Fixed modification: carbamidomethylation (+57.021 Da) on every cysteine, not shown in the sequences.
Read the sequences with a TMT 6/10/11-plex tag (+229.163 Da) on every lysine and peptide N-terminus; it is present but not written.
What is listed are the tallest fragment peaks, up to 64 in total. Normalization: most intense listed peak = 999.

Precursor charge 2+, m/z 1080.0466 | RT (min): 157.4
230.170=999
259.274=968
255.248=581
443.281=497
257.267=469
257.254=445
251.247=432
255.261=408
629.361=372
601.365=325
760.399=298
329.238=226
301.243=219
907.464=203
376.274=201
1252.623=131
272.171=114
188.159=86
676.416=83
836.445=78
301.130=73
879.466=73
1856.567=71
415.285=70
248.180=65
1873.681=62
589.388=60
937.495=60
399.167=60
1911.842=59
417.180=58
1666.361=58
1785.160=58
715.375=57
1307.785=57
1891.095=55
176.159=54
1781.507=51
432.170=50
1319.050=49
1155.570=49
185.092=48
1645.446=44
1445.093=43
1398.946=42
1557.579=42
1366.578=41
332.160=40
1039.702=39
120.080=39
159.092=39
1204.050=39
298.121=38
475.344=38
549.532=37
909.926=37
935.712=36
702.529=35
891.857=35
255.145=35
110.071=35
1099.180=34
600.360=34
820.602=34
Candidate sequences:
1) VNWMFPSMTCSNVK (prob. 0.99)
Modified residues: only the fixed ones | Molecular formula: C90[13C]8H153N21[15N]2O25S3 | Calculated mass: 2158.0779 Da | Mass error: +0.3 ppm | Share of listed intensity explained: 45% | Cleavages seen: 12 of 13 | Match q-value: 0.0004 | Stretches of unproven order: S7-M8
Peak assignments:
230.170=999 [tag ion]
259.274=968 [n/a]
255.248=581 [n/a]
443.281=497 [b2]
257.267=469 [n/a]
257.254=445 [n/a]
251.247=432 [n/a]
255.261=408 [n/a]
629.361=372 [b3]
601.365=325 [a3]
760.399=298 [b4]
329.238=226 [b1]
301.243=219 [a1]
907.464=203 [b5]
376.274=201 [y1]
1252.623=131 [y9]
272.171=114 [n/a]
188.159=86 [n/a]
676.416=83 [y4]
836.445=78 [y5]
301.130=73 [n/a]
879.466=73 [n/a]
1856.567=71 [n/a]
415.285=70 [a2]
248.180=65 [n/a]
1873.681=62 [n/a]
589.388=60 [y3]
937.495=60 [y6]
399.167=60 [n/a]
1911.842=59 [n/a]
417.180=58 [int(PSMT)]
1666.361=58 [n/a]
1785.160=58 [n/a]
715.375=57 [n/a]
1307.785=57 [n/a]
1891.095=55 [n/a]
176.159=54 [n/a]
1781.507=51 [n/a]
432.170=50 [int(NWM)]
1319.050=49 [n/a]
1155.570=49 [y8]
185.092=48 [n/a]
1645.446=44 [n/a]
1445.093=43 [n/a]
1398.946=42 [n/a]
1557.579=42 [n/a]
1366.578=41 [n/a]
332.160=40 [int(FPS)]
1039.702=39 [n/a]
120.080=39 [Imm-F]
159.092=39 [Imm-W]
1204.050=39 [n/a]
298.121=38 [n/a]
475.344=38 [y2]
549.532=37 [n/a]
909.926=37 [n/a]
935.712=36 [n/a]
702.529=35 [n/a]
891.857=35 [n/a]
255.145=35 [n/a]
110.071=35 [n/a]
1099.180=34 [n/a]
600.360=34 [n/a]
820.602=34 [n/a]

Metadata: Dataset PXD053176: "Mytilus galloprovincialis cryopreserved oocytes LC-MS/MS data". The analysed material came from Mytilus galloprovincialis. The sample: material: oocytes; multiplexed conditions: seawater control, DMSO 1.5 M, ethylene glycol 1.5 M, each cryoprotectant with flash freezing or monitored slow freezing; fraction: 8. Digestion enzyme: trypsin. Instrument = LTQ Orbitrap Elite.